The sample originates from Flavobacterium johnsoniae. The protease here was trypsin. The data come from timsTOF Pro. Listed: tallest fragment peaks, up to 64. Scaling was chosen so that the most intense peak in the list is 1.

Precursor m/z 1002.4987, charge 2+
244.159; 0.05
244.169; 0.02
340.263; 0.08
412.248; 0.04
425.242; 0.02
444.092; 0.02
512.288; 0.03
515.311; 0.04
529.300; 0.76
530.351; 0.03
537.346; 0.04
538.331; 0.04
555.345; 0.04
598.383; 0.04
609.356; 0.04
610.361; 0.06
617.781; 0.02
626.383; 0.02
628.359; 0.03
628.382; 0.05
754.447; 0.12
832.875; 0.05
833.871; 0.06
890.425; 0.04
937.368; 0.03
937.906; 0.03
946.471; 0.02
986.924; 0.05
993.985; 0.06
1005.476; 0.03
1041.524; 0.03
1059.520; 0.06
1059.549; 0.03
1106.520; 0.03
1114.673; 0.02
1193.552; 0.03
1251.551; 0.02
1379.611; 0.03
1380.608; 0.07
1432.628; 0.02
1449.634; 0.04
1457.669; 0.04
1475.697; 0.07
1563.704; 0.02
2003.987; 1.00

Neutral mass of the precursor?
2002.983 Da, calculated as (m/z − 1.00728) × 2.

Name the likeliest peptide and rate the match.
LIITNAQGSC[Carbamidomethyl]GC[Carbamidomethyl]TVPTSPK (99%)

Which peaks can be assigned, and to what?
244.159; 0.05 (none)
244.169; 0.02 (y2)
340.263; 0.08 (b3)
412.248; 0.04 (none)
425.242; 0.02 (none)
444.092; 0.02 (none)
512.288; 0.03 (none)
515.311; 0.04 (none)
529.300; 0.76 (y5)
530.351; 0.03 (none)
537.346; 0.04 (b5-H2O)
538.331; 0.04 (b5-NH3)
555.345; 0.04 (b5)
598.383; 0.04 (none)
609.356; 0.04 (b6-NH3)
610.361; 0.06 (y6-H2O)
617.781; 0.02 (none)
626.383; 0.02 (b6)
628.359; 0.03 (y6)
628.382; 0.05 (none)
754.447; 0.12 (b7)
832.875; 0.05 (y16++)
833.871; 0.06 (none)
890.425; 0.04 (none)
937.368; 0.03 (none)
937.906; 0.03 (none)
946.471; 0.02 (y9)
986.924; 0.05 (none)
993.985; 0.06 (prec-NH3++)
1005.476; 0.03 (none)
1041.524; 0.03 (b10-NH3)
1059.520; 0.06 (none)
1059.549; 0.03 (none)
1106.520; 0.03 (none)
1114.673; 0.02 (none)
1193.552; 0.03 (y11)
1251.551; 0.02 (none)
1379.611; 0.03 (none)
1380.608; 0.07 (none)
1432.628; 0.02 (y14-NH3)
1449.634; 0.04 (y14)
1457.669; 0.04 (b14-H2O)
1475.697; 0.07 (b14)
1563.704; 0.02 (y15)
2003.987; 1.00 (prec)

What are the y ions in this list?
y2, y5, y6, y9, y11, y14, y15 and y16.